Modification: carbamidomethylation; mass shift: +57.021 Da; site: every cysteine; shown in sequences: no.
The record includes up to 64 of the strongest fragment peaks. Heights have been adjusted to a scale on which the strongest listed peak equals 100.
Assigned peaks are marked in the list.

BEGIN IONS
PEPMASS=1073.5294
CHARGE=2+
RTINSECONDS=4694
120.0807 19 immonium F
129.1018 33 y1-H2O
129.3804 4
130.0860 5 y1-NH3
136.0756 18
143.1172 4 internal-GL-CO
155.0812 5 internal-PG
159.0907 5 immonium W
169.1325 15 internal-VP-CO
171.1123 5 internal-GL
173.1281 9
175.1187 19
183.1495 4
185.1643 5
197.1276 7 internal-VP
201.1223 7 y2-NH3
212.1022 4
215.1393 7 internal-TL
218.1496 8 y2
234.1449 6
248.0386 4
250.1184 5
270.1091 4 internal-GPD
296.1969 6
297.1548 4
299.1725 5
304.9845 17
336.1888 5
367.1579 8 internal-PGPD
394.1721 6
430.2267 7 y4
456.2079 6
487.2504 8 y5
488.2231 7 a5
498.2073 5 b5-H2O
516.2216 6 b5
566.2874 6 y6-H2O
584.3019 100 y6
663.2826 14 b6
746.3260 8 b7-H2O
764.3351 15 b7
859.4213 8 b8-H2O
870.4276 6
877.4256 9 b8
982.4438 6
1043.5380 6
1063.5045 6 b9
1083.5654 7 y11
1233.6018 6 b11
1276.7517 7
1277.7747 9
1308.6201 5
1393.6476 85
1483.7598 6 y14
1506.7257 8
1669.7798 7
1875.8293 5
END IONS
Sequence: GSFSHFTLWGLETVPGPDAK (near certain)
Elemental formula: C100H144N24O29 | Calculated monoisotopic mass: 2145.0531 Da | Precursor error: -4.1 ppm | Bond coverage: 10 of 19 | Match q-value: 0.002 | Precursor neutral mass: 2145.044 Da | Residues whose order the peaks leave open: G1-H5, G10-L11, E12-V14, P17-D18, A19-K20

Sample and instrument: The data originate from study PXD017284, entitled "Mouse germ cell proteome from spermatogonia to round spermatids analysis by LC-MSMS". The sample comes from Mus musculus. Recorded for this sample: material: male germ cells; fraction: fraction 5. Protein digestion was performed with trypsin. Instrument: Q Exactive HF; fragmentation: HCD.